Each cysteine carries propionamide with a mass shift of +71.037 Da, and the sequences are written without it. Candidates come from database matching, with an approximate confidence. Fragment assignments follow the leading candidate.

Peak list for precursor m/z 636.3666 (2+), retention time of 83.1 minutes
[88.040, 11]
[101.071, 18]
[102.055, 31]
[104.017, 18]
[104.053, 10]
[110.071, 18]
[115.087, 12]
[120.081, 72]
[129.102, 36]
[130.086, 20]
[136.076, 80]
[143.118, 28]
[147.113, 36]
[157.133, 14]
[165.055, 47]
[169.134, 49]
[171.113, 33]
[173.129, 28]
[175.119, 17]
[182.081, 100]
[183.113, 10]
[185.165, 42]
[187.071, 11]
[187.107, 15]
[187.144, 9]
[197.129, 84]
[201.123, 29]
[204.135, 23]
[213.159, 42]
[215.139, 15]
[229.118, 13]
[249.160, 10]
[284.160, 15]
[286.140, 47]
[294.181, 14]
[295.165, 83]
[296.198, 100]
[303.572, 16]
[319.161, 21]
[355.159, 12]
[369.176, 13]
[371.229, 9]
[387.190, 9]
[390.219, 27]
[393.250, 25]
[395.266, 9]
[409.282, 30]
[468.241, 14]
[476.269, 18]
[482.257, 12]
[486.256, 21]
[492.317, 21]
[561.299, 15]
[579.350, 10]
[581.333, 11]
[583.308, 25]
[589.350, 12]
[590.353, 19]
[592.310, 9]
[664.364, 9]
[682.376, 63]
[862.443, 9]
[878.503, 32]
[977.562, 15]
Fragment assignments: 182.081: y1 | 295.165: y2 | 590.353: y5 | 171.113: b2 | 286.140: b3 | 486.256: b5 | 583.308: b6 | 682.376: b7 | 878.503: b9 | 977.562: b10 | 468.241: b5-H2O | 664.364: b7-H2O | 143.118: a2 | 284.160: int(SPV) | 294.181: int(PVP) | 296.198: int(VPV) | 387.190: int(ADLS) | 393.250: int(PVPV) | 395.266: int(VPVV) | 409.282: int(PVVL) | 492.317: int(PVPVV) | 88.040: immonium D | 136.076: immonium Y
Interpretation: VADLSPVPVVLY (0.99)
Mods: none
Elemental formula: C61H98N12O17
Calculated monoisotopic mass: 1270.7173 Da
Mass error: +1.1 ppm
Matched intensity: 47%
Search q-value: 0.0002
Protein: 4-hydroxy-2-oxoglutarate aldolase, mitochondrial (HOGA1, Q0P5I5)
Protein's organism: Bos taurus

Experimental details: The material is from Bos taurus. Recorded for this sample: strain: German Holstein; material: kidney cortex and medulla; medium: total mixed ration, 15% crude protein. Digested with trypsin. Run on Q Exactive HF.